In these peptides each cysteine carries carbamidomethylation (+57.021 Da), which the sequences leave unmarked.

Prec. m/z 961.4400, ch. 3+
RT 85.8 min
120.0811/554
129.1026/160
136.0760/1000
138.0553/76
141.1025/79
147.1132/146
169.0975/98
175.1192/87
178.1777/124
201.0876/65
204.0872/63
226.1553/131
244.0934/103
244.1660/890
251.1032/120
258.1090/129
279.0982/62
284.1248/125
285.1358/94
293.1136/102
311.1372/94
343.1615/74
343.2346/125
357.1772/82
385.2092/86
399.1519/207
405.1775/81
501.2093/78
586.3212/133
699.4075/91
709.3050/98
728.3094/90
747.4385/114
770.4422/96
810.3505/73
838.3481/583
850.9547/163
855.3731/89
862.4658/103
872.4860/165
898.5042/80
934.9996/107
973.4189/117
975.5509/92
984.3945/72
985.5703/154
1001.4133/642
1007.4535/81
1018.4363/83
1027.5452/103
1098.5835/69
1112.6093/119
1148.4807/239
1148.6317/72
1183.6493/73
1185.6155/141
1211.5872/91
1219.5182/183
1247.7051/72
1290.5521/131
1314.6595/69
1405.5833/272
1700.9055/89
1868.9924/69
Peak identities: no assignments
Potential peptides: unassigned

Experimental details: Digest: trypsin. For these measurements the instrument was Orbitrap Fusion Lumos and fragmentation was done by HCD.